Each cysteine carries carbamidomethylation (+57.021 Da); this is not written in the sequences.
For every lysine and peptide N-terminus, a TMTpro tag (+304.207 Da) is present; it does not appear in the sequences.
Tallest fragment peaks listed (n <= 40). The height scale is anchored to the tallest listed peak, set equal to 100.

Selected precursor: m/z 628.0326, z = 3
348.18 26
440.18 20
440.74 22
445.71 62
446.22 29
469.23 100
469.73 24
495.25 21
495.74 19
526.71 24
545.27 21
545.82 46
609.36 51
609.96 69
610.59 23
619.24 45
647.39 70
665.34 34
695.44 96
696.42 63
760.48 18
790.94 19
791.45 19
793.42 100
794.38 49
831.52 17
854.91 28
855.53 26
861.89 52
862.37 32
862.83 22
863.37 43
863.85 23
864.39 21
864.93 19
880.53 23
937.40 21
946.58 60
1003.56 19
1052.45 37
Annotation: 348.18: y6^2+, 495.25: b8^2+, 545.82: y10^2+, 609.36: y12^2+, 665.34: b4, 695.44: y6, 793.42: b6, 854.91: b15^2+
Candidates: {"SASDGAPVVVPAVRPR": "fairly confident"}
Modifications: only the fixed ones | Chemical formula: C76[13C]7H141N23[15N]2O24 | Monoisotopic mass: 1881.0757 Da | Precursor mass error: +0.2 ppm | Explained intensity: 27% | Cleavages seen: 5 of 15 | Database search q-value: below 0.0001 | Protein's organism: Streptomyces formicae

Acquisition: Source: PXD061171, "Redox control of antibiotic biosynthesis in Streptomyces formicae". Sample origin: Streptomyces formicae. Sample conditions: material: whole-cell biomass; medium: SFM agar; time: 5 days growth. The peptides come from proteins digested with trypsin. Acquired on Orbitrap Eclipse with CID. Fragment tolerance: 0.5 m/z.